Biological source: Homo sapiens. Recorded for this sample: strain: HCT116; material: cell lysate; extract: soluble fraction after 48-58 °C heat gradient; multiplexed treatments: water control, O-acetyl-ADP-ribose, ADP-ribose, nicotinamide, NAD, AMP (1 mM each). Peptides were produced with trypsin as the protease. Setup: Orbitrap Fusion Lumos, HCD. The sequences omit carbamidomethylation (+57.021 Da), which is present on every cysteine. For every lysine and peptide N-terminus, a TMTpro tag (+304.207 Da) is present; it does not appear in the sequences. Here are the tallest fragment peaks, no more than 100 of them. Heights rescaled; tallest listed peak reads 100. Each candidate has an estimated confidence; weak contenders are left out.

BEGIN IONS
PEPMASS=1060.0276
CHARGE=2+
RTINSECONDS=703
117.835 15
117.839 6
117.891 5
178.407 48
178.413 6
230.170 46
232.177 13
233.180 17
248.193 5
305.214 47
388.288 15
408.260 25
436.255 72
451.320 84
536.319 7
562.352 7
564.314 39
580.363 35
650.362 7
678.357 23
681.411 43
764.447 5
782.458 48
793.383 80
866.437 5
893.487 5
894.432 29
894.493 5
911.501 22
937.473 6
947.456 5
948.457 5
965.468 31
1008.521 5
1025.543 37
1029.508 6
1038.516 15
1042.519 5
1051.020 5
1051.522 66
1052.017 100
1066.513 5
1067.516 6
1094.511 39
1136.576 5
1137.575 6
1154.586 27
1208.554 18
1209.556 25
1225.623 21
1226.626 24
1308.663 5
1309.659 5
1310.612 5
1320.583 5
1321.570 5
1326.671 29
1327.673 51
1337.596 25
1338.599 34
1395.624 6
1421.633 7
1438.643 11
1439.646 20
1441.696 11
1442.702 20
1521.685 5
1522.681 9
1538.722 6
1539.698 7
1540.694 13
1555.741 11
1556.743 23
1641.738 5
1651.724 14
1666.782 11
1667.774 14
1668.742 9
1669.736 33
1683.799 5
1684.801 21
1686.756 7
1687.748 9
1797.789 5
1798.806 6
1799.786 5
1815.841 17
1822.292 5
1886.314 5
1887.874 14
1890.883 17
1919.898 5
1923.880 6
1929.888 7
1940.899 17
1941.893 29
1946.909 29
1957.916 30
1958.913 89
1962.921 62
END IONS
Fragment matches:
  451.320 y(1) +K
  580.363 y(2) +E
  681.411 y(3) +T
  782.458 y(4) +T
  911.501 y(5) +E
  1025.543 y(6) +N
  1154.586 y(7) +E
  1225.623 y(8) +A
  1326.671 y(9) +T
  1441.696 y(10) +D
  1555.741 y(11) +N
  1683.799 y(12) +Q
  436.255 b(1) +M
  564.314 b(2) +Q
  678.357 b(3) +N
  793.383 b(4) +D
  894.432 b(5) +T
  965.468 b(6) +A
  1094.511 b(7) +E
  1208.554 b(8) +N
  1337.596 b(9) +E
  1438.643 b(10) +T
  1539.698 b(11) +T
  1668.742 b(12) +E
  562.352 y(2)-H2O
  764.447 y(4)-H2O
  893.487 y(5)-H2O
  1008.521 y(6)-NH3
  1136.576 y(7)-H2O
  1308.663 y(9)-H2O
  1538.722 y(11)-NH3
  1666.782 y(12)-NH3
  947.456 b(6)-H2O
  1521.685 b(11)-H2O
  408.260 a(1)
  536.319 a(2)
  650.362 a(3)
  866.437 a(5)
  937.473 a(6)
  1066.513 a(7)
  1051.020 p-H2O 2+
  1051.522 p-NH3 2+
  305.214 tag ion
  948.457 b(6)-H2O isotope
  1052.017 p-NH3 2+ isotope
  1067.516 a(7) isotope
  1137.575 y(7)-H2O isotope
  1209.556 b(8) isotope
  1226.626 y(8) isotope
  1309.659 y(9)-H2O isotope
  1338.599 b(9) isotope
  1522.681 b(11)-H2O isotope
  1540.694 b(11) isotope
  1667.774 y(12)-NH3 isotope
Interpretation: MQNDTAENETTEK (99%)
Modifications: only the fixed ones
From protein: Caldesmon (CALD1, Q05682)
Organism: Homo sapiens
Neutral mass: 2118.041 Da
Stretches of unproven order: none